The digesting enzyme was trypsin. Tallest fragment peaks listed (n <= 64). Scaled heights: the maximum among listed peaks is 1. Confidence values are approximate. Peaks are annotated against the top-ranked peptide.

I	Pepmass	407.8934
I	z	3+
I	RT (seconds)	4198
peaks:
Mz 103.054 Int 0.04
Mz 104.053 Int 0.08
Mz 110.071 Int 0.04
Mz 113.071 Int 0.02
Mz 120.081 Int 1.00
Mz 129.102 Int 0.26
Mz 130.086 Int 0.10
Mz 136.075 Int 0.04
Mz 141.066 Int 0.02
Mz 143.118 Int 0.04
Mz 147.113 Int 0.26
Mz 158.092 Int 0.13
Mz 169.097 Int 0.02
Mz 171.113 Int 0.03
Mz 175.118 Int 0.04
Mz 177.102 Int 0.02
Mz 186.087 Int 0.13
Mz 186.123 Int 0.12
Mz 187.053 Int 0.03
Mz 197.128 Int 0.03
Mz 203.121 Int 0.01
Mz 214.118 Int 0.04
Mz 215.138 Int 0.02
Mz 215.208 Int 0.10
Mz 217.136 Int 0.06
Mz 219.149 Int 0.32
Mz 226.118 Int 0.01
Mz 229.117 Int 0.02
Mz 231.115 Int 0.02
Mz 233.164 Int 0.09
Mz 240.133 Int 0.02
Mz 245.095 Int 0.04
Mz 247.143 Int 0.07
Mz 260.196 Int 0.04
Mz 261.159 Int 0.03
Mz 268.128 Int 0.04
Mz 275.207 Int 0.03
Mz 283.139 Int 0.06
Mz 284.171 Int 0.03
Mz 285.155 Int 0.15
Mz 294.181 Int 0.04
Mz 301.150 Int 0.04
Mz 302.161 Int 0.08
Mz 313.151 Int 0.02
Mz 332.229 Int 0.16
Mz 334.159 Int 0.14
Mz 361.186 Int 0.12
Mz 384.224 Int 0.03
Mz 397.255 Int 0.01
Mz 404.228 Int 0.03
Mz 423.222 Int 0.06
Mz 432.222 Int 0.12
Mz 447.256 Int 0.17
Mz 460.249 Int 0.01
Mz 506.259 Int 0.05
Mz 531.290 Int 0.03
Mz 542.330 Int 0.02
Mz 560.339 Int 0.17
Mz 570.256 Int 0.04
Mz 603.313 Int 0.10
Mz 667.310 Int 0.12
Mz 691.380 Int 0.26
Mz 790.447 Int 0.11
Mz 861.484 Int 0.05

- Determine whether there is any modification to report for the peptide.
  No.

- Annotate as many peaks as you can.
  y1 147.113, y2 275.207, y3 332.229, y4 447.256, y5 560.339, y6 691.380, y7 790.447, y8 861.484, b2 247.143, b3 361.186, b4 432.222, b5 531.290, y1-H2O 129.102, y1-NH3 130.086, y5-H2O 542.330, a2 219.149, a4 404.228, AV-CO internal 143.118, NA-CO internal 158.092, AV internal 171.113, NA internal 186.087, GK internal 186.123, VM-CO internal 203.121, VN internal 214.118, LD internal 229.117, VM internal 231.115, VNA internal 285.155, DGK internal 301.150, VNAV internal 384.224, Imm-M 104.053, Imm-F 120.081

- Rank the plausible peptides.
  FVNAVMLDGKK (near certain)

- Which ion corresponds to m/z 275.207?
  The peak at m/z 275.207 is y2: the last 2 residues (KK), charge 1+.

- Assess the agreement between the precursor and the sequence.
  Calculation gives m/z 407.8935, hence an error of -0.3 ppm.

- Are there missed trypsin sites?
  Yes, 1: after K10.

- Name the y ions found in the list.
  y1, y2, y3, y4, y5, y6, y7 and y8.